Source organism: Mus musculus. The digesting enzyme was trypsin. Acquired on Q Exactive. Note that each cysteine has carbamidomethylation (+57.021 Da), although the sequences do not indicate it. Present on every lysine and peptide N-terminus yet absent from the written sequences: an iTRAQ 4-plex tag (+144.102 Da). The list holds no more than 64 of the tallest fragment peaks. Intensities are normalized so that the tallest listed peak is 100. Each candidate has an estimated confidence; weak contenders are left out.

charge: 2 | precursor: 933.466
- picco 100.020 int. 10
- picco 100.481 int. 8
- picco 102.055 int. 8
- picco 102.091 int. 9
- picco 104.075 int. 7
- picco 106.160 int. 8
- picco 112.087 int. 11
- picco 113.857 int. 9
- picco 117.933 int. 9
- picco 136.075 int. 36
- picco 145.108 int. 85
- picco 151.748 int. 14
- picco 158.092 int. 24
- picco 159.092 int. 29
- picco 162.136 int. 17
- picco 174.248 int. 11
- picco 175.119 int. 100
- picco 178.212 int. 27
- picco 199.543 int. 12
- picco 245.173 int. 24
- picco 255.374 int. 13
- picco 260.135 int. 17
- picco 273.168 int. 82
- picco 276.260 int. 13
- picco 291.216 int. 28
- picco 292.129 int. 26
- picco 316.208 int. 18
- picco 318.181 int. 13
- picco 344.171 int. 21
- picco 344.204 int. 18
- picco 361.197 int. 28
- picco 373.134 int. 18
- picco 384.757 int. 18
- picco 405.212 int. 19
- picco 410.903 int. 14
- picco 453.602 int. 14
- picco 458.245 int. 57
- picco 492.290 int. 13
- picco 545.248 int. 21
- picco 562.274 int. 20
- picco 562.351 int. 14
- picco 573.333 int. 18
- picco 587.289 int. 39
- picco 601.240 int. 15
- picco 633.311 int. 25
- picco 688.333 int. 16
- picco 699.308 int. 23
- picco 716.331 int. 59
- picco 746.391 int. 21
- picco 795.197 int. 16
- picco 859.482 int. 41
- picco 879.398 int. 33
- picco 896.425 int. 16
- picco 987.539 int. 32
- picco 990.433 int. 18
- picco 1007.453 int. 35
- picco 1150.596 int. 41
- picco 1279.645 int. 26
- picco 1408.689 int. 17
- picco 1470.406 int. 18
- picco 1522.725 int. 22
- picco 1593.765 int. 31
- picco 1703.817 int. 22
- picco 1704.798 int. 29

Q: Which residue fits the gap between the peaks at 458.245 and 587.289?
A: The gap amounts to 129.044; the matching residue is glutamate (E) at residue mass 129.043.

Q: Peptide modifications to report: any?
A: No, nothing to report.

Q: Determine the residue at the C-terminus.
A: The residue is arginine (R).

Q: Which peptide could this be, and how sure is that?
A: QANEEYQILANSWR
Posterior probability: 99%
Alternatives: none

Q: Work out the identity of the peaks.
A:
  102.055 imm(E)
  112.087 imm(R-NH3)
  136.075 imm(Y)
  145.108 cleaved tag
  158.092 y1-NH3
  159.092 imm(W)
  175.119 y1
  245.173 a1
  273.168 b1
  292.129 int. YQ
  316.208 a2
  344.171 y2-NH3
  344.204 b2
  361.197 y2
  373.134 int. NEE
  405.212 int. YQI
  458.245 b3
  545.248 y4-NH3
  562.274 y4
  587.289 b4
  633.311 y5
  688.333 a5
  699.308 b5-NH3
  716.331 b5
  746.391 y6
  859.482 y7
  879.398 b6
  987.539 y8
  990.433 b7-NH3
  1007.453 b7
  1150.596 y9
  1279.645 y10
  1408.689 y11
  1522.725 y12
  1593.765 y13

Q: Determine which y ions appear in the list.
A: y1, y2, y4, y5, y6, y7, y8, y9, y10, y11, y12 and y13.